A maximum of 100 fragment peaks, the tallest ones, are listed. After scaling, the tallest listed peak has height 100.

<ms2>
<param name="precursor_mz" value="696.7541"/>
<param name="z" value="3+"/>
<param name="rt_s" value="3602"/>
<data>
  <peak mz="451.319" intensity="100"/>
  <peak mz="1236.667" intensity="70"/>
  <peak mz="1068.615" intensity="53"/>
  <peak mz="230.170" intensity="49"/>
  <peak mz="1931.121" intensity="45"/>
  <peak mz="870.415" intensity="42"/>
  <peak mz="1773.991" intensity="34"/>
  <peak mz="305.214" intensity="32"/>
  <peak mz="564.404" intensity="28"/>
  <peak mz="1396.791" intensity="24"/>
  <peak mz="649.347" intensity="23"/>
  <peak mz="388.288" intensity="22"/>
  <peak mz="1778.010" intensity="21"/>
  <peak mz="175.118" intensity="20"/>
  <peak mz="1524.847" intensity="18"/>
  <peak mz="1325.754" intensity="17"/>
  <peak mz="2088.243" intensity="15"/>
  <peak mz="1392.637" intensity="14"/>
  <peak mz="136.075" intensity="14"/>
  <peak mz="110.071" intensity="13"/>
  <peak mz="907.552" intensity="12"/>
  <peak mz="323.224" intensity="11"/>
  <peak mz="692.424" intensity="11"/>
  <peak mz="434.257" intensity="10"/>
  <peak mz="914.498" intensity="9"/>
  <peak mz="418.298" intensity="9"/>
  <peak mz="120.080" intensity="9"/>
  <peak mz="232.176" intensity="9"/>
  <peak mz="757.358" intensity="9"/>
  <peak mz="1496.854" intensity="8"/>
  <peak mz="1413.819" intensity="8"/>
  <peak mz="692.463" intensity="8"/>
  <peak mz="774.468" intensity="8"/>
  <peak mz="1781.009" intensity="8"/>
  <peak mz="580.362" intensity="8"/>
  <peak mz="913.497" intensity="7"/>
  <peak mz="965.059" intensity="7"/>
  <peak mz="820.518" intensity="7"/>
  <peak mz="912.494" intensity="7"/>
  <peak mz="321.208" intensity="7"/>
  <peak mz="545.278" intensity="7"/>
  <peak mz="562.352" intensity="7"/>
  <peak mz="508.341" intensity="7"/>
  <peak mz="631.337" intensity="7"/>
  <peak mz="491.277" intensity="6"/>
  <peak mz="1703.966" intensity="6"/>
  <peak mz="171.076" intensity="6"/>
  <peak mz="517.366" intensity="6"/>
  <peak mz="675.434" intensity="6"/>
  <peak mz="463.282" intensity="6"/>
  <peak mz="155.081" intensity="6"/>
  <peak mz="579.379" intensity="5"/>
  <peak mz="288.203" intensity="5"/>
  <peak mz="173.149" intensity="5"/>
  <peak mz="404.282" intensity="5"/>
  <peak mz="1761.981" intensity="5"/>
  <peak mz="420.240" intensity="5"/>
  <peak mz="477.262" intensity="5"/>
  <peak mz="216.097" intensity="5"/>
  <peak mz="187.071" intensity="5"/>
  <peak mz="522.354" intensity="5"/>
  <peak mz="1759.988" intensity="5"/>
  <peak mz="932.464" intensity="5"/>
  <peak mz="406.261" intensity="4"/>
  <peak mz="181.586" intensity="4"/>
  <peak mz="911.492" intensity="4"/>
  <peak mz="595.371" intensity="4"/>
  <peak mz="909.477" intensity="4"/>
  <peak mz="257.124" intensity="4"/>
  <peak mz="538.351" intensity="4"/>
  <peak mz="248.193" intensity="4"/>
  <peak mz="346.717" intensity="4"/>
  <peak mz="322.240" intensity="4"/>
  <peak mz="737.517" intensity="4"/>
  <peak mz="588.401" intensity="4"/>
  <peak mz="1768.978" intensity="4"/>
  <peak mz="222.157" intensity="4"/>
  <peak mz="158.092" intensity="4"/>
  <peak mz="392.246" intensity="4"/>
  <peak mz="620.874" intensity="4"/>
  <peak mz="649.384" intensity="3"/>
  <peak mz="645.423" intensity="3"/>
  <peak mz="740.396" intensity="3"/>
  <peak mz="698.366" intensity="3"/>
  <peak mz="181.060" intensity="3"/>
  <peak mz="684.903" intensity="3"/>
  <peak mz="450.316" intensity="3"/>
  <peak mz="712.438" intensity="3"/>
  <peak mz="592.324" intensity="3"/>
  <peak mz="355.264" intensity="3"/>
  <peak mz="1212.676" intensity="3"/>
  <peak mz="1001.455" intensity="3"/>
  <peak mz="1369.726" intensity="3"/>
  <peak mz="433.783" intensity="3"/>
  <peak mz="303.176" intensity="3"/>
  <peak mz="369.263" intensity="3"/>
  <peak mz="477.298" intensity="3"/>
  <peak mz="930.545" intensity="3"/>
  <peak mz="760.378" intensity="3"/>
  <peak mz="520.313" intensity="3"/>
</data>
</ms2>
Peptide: (tmtpro)-K(tmtpro)ESDLSGAQIK(tmtpro)
Confidence: firm, 99%
Alternative assignments: nothing close
PTMs: a TMTpro tag on the N-terminus, a TMTpro tag on K1 and a TMTpro tag on K11
Chemical formula: C73[13C]21H161N17[15N]6O28
Calculated monoisotopic mass: 2087.2408 Da
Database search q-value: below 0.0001
Protein: Lamin-B1 (Lmnb1, P14733)
Protein positions: 125-135
Species: Mus musculus
Ion assignments: y1 = 451.319 | y2 = 564.404 | y3 = 692.463 | y5 = 820.518 | y6 = 907.552 | b1 = 737.517 | b1^2 = 369.263 | b2^2 = 433.783 | b3^2 = 477.298 | b4 = 1068.615 | b7 = 1325.754 | b8 = 1396.791 | b9 = 1524.847 | y3-NH3 = 675.434 | a9 = 1496.854 | precursor = 2088.243 | SGA internal = 216.097 | GAQ internal = 257.124 | tag ion = 305.214

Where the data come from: Organism of origin: Mus musculus. Experimental condition: material: chondrocytes; extract: total protein (unenriched); fraction: 09. Protein cleavage by trypsin. The mass spectrometer used for acquisition was Orbitrap Fusion Lumos.